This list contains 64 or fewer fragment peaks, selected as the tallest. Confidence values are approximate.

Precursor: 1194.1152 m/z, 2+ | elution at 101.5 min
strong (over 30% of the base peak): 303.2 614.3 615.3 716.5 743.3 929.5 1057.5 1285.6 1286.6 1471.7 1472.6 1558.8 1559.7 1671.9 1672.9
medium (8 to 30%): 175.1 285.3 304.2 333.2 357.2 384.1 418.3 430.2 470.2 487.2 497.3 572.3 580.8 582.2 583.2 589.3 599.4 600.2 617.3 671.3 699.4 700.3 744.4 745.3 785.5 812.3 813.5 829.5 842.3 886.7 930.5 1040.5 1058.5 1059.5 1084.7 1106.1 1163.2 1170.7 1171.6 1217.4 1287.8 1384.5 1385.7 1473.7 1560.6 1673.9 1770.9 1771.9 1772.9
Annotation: 175.1: y1+; 303.2: y2+; 333.2: b3+; 418.3: y3+; 430.2: b4-NH3+; 487.2: b5-NH3+; 589.3: a6+; 599.4: b6-H2O+; 600.2: b6-NH3+; 614.3: y5+; 615.3: y5+ M+1; 617.3: b6+; 699.4: b7-NH3+; 716.5: b7+; 743.3: y6+; 744.4: y6+ M+1; 812.3: b8-NH3+; 813.5: b8-NH3+ M+1; 829.5: b8+; 842.3: y7+; 929.5: y8+; 930.5: y8+ M+1; 1040.5: y9-NH3+; 1057.5: y9+; 1058.5: y9+ M+1; 1170.7: y10+; 1171.6: y10+ M+1; 1285.6: y11+; 1471.7: y13+; 1472.6: y13+ M+1; 1558.8: y14+; 1671.9: y15+; 1672.9: y15+ M+1; 1770.9: y16+; 1771.9: y16+ M+1
Best match: FGQNGLVISSVDIQSVEPVDQR
Estimated confidence: almost certain, 99%
Alternative assignments: n/a
PTMs: none; Chemical formula: C103H167N29O36; Precursor error: +1.3 ppm; Share of listed intensity explained: 66%; Bonds covered: 15 of 21; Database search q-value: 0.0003; Source protein: Major vault protein (mvp, Q6P3L0); Species: Danio rerio; Measured neutral mass: 2386.216 Da; Order not shown by the fragments: F1-Q3, N4-L6, S10-V11, P18-V19

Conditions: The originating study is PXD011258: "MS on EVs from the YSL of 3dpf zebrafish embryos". This one is from Danio rerio. Sample details: material: extracellular vesicles. Proteins were cut into peptides with trypsin. Measured on LTQ Orbitrap (HCD). Fragment tolerance: 0.5 m/z.